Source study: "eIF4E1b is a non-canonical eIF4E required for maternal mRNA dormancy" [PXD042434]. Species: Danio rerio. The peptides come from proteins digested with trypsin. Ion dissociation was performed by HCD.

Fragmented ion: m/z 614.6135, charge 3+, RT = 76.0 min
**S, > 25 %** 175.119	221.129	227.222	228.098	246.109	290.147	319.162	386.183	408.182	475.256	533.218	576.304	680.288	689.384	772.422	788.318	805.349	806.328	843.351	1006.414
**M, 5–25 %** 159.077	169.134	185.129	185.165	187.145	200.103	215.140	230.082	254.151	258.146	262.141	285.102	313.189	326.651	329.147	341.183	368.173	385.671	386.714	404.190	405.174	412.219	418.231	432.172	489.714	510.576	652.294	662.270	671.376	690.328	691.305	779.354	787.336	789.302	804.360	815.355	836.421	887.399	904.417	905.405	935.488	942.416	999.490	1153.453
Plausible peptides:
* TFHM[+15.9949]FYYM[+15.9949]LTGVGDK (prob. 99%)
Mods: oxidation on M4 and oxidation on M8; Theoretical neutral mass: 1840.8164 Da; Backbone bonds with an ion: 11 of 14; Protein's organism: Danio rerio
Fragment ions: int(TG) at 159.077, int(LT-CO) at 187.145, int(LT) at 215.140, a2+ at 221.129, int(TGV) at 258.146, y2+ at 262.141, int(HM[+15.9949]) at 285.102, y3+ at 319.162, int(GVGD) at 329.147, b3-H2O+ at 368.173, b3+ at 386.183, y4+ at 418.231, int(FHM[+15.9949]) at 432.172, y5+ at 475.256, b4+ at 533.218, y6+ at 576.304, a5+ at 652.294, y7-H2O+ at 671.376, b5+ at 680.288, y7+ at 689.384, y8-CH4SO+ at 772.422, b6-CH4SO+ at 779.354, a6+ at 815.355, y8+ at 836.421, b6+ at 843.351, y9-CH4SO+ at 935.488, b7-CH4SO+ at 942.416, y9+ at 999.490, b7+ at 1006.414, b8+ at 1153.453